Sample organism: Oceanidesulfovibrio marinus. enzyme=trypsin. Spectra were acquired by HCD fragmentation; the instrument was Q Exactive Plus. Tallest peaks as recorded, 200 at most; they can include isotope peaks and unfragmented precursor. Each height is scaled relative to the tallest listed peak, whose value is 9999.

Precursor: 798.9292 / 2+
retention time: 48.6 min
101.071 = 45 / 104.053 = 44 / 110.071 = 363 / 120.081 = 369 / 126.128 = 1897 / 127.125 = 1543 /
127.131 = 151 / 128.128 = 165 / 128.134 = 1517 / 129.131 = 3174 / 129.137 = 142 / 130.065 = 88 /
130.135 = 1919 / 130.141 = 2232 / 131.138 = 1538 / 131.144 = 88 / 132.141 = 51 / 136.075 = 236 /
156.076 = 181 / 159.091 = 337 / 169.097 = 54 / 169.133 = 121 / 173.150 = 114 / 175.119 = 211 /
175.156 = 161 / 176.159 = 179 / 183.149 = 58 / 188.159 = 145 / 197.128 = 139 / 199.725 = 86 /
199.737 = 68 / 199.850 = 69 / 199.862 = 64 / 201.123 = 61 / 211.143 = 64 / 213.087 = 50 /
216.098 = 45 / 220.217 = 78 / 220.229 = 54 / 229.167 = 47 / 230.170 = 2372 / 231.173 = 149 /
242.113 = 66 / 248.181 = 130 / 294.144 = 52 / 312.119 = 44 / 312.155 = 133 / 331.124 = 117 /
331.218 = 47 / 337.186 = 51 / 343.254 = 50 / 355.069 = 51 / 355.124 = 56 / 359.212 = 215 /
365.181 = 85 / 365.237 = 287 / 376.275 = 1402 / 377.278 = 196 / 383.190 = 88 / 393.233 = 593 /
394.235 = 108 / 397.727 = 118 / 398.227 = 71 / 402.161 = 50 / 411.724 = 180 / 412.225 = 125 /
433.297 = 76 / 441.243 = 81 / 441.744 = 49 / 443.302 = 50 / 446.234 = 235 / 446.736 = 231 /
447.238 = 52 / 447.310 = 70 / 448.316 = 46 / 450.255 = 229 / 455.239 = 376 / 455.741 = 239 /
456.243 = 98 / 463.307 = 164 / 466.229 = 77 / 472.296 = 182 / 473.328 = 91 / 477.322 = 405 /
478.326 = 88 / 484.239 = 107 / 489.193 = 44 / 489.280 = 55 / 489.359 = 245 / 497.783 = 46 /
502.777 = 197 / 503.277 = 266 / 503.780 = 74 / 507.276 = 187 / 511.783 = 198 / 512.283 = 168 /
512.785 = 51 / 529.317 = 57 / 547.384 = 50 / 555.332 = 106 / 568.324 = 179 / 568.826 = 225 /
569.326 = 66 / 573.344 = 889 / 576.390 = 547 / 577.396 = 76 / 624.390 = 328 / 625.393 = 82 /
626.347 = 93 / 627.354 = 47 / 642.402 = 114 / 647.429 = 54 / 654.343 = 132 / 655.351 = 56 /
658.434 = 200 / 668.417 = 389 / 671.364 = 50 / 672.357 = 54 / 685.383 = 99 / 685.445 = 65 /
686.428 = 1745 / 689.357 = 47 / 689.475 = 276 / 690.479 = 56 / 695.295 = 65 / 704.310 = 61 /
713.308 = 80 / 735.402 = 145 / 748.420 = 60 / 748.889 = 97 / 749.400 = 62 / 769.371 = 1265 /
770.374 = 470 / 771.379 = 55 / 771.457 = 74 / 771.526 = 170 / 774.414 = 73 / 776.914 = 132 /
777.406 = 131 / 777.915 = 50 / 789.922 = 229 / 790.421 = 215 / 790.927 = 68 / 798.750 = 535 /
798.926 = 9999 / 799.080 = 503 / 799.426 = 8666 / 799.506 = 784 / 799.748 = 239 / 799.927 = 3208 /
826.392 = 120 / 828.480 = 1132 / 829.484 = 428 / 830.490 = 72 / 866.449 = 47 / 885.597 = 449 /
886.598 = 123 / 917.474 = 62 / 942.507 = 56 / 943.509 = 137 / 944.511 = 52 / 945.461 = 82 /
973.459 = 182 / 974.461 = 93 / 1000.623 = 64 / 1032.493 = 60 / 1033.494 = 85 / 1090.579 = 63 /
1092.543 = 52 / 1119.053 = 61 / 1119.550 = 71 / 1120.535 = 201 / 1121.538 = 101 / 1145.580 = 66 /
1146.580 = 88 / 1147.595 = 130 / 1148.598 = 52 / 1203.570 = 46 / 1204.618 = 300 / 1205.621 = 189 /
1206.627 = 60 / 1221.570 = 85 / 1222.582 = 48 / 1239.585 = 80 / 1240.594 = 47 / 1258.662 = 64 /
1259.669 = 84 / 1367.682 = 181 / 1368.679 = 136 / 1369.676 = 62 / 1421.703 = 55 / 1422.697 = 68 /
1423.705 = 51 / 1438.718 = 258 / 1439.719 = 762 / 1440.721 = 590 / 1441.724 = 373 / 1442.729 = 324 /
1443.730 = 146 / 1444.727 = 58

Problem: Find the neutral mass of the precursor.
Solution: Mass (neutral) 1595.844 Da, computed as (m/z − 1.00728) × 2.

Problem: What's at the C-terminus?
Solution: Lysine [K].

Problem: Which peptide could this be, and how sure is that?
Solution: (tmt)-YGGFDGFFTK(tmt) 99%

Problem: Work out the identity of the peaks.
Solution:
* 120.081 = immonium F
* 126.128 = tag reporter
* 127.125 = tag reporter
* 127.131 = tag reporter
* 128.128 = tag reporter
* 128.134 = tag reporter
* 129.131 = tag reporter
* 129.137 = tag reporter
* 130.135 = tag reporter
* 130.141 = tag reporter
* 131.138 = tag reporter
* 131.144 = tag reporter
* 132.141 = tag reporter isotope
* 136.075 = immonium Y
* 230.170 = tag ion
* 231.173 = tag ion isotope
* 365.237 = a1
* 376.275 = y1
* 377.278 = y1 isotope
* 393.233 = b1
* 394.235 = b1 isotope
* 450.255 = b2
* 477.322 = y2
* 478.326 = y2 isotope
* 507.276 = b3
* 624.390 = y3
* 625.393 = y3 isotope
* 626.347 = a4
* 627.354 = a4 isotope
* 654.343 = b4
* 655.351 = b4 isotope
* 769.371 = b5
* 770.374 = b5 isotope
* 771.379 = b5 2nd isotope
* 771.457 = y4
* 789.922 = precursor-H2O²⁺
* 790.421 = precursor-H2O²⁺ isotope
* 790.927 = precursor-H2O²⁺ 2nd isotope
* 798.926 = precursor²⁺
* 799.426 = precursor²⁺ isotope
* 799.927 = precursor²⁺ 2nd isotope
* 826.392 = b6
* 828.480 = y5
* 829.484 = y5 isotope
* 830.490 = y5 2nd isotope
* 943.509 = y6
* 944.511 = y6 isotope
* 945.461 = a7
* 973.459 = b7
* 974.461 = b7 isotope
* 1090.579 = y7
* 1120.535 = b8
* 1121.538 = b8 isotope
* 1147.595 = y8
* 1148.598 = y8 isotope
* 1203.570 = b9-H2O
* 1204.618 = y9
* 1205.621 = y9 isotope
* 1206.627 = y9 2nd isotope
* 1221.570 = b9
* 1222.582 = b9 isotope
Probably co-isolated: (tmt)-QAAAGGHSLLLLDEVTQGLDR (3+, m/z 798.44): y1 175.119, b6 685.383, y6 689.357, y9 1032.493, y10 1145.580, y11 1258.662